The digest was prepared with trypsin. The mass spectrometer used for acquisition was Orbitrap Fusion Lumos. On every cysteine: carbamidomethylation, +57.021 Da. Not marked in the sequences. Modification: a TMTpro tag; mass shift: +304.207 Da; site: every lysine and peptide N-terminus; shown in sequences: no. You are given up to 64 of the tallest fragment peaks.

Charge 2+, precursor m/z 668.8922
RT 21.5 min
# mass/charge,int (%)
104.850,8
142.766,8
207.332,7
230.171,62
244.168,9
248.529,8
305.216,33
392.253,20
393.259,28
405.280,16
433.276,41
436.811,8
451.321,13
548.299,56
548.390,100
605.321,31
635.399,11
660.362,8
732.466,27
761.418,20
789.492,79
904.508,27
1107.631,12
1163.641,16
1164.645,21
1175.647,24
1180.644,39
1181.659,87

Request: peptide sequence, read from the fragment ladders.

From precursor m/z 668.8922 and charge 2+, the neutral mass comes to 1335.770 Da.

y ions read from the C-terminal end; the starting point is water plus a proton (19.018):
y1 451.321: +432.303 = K(+304.21)
y3 635.399: +184.078 = a gap that may be P + S (this step gives no order)
y4 732.466: +97.067 = P
y5 789.492: +57.026 = G
y6 904.508: +115.016 = D
Step from the final y ion to the whole peptide (MH+): 432.27 = Q with the terminal +304.21

The b-ion series, read from the N-terminus, with a start of 1.007 (one proton):
b1 433.276: +432.269 = Q with the terminal +304.21
b2 548.299: +115.023 = D
b3 605.321: +57.022 = G

Together the steps give QDGP<184.078>K, with each open stretch written as its mass.

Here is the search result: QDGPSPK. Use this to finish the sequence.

184.078 = SP (calculated 184.085)
Whole peptide: calculated 1335.764 Da, measured 1335.770.

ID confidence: high, 98%
Matched peaks: 305.22: tag ion, 405.28: a1, 433.28: b1, 451.32: y1, 548.30: b2, 605.32: b3, 635.40: y3, 732.47: y4, 789.49: y5, 904.51: y6